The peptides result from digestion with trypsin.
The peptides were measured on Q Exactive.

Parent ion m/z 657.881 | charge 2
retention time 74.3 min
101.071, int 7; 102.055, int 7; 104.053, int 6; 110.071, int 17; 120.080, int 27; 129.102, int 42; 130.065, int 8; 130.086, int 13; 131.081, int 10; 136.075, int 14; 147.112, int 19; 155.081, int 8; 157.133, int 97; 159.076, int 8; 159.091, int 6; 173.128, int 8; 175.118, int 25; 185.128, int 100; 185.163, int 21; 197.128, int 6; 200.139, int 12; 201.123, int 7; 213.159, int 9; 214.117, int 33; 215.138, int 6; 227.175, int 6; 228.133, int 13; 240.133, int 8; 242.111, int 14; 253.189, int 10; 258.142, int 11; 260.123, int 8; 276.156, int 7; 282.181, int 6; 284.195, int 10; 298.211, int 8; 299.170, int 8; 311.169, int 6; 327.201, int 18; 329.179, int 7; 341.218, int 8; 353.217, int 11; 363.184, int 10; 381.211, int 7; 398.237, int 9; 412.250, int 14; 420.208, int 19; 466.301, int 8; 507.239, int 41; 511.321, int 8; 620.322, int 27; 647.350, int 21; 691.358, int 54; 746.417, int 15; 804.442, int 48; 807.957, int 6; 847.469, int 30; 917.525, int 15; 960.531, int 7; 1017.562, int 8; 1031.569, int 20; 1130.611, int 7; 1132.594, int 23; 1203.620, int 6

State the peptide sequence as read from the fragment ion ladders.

The 2+ precursor ion, m/z 657.881, has neutral mass 1313.747 Da.

y series (read from the C-terminus; start 19.018, water plus a proton):
y1 147.112: +128.094 = K
y2 276.156: +129.044 = E
y3 363.184: +87.028 = S
y4 420.208: +57.024 = G
y5 507.239: +87.031 = S
y6 620.322: +113.083 = L/I
y7 691.358: +71.036 = A
y8 804.442: +113.084 = L/I
y9 917.525: +113.083 = L/I
y10 1031.569: +114.044 = N
Intact peptide (MH+) less the final y ion: 283.19 = an unread stretch

Starting from a proton (1.007), the b series reads from the N-terminus:
b2 185.128: +184.121 = possibly A + L/I
b3 284.195: +99.067 = V
b4 398.237: +114.042 = N
b5 511.321: +113.084 = L/I

Result: [184.121]VNLLALSGSEK, incomplete where a mass is shown. Each L may be isoleucine.

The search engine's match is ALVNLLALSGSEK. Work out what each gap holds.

184.121 = AL (calculated 184.121)
Peptide mass: 1313.755 Da (calculated).

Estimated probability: 99%
Peak identities: 147.112: y1 | 276.156: y2 | 363.184: y3 | 420.208: y4 | 507.239: y5 | 620.322: y6 | 691.358: y7 | 804.442: y8 | 917.525: y9 | 1031.569: y10 | 185.128: b2 | 284.195: b3 | 398.237: b4 | 511.321: b5 | 129.102: y1-H2O | 130.086: y1-NH3 | 258.142: y2-H2O | 381.211: b4-NH3 | 157.133: a2 | 173.128: internal-LS-CO | 185.163: internal-LV-CO | 200.139: internal-NL-CO | 201.123: internal-LS | 213.159: internal-LV | 214.117: internal-VN | 227.175: internal-LL | 228.133: internal-NL | 298.211: internal-LLA | 327.201: internal-LVN | 329.179: internal-ALSG | 341.218: internal-NLL | 412.250: internal-NLLA | 102.055: immonium E